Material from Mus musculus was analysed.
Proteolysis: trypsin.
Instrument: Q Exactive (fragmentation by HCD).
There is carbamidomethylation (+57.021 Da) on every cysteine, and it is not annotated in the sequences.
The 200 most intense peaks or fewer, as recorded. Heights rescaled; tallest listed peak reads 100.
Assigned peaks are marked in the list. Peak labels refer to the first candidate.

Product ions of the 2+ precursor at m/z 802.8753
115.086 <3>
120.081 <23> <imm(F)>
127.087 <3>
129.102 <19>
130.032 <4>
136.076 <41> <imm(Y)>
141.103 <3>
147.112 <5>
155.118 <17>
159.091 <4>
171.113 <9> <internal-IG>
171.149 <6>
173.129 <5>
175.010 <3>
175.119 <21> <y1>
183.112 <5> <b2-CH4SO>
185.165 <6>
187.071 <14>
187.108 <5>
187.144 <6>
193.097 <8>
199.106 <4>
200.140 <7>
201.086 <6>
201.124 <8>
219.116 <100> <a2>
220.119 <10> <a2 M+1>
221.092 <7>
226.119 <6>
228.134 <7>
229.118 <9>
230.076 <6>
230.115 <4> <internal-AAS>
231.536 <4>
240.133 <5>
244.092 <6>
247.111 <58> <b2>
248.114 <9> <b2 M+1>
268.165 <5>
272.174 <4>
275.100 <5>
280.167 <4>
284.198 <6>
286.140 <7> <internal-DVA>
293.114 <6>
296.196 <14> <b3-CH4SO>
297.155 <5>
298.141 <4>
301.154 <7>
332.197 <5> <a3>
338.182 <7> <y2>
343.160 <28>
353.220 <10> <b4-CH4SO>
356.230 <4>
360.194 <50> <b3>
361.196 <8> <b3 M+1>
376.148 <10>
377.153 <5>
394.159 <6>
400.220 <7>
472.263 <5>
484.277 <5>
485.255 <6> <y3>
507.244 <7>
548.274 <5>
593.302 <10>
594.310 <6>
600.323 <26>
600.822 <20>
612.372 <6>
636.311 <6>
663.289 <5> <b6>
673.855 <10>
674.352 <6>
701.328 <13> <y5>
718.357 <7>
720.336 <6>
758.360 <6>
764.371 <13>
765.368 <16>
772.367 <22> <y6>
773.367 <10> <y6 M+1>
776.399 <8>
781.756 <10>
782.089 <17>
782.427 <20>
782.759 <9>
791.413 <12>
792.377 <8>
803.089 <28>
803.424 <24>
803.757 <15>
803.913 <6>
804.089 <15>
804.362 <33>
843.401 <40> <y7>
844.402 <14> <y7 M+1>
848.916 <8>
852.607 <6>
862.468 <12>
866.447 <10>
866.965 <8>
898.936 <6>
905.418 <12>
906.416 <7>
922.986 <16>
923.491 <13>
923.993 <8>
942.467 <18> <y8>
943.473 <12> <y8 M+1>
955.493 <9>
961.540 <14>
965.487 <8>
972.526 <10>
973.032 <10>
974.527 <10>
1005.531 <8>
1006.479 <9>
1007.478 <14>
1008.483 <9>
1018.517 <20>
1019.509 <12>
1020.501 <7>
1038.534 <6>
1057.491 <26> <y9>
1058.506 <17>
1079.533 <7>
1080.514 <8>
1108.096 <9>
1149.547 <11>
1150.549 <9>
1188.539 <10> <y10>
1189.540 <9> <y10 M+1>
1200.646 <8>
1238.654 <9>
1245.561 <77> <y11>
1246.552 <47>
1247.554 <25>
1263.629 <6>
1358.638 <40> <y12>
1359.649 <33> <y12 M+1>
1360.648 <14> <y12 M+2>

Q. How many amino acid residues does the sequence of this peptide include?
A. 14 residues in total.

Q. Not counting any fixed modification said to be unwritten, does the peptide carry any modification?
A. Yes. Modification(s): oxidation on M1.

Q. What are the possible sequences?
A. M(+15.99)VIGMDVAASEFYR, 99%

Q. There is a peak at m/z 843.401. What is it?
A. The annotation at m/z 843.401 is y7, which stands for the last 7 residues (AASEFYR), charge 1+.

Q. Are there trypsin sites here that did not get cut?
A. It has none.

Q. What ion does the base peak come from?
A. m/z 219.116 is assigned as a2, that is, the first 2 residues (MV), charge 1+, minus CO.

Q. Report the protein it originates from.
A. Gamma-enolase (Eno2, P17183), residues 240 to 253.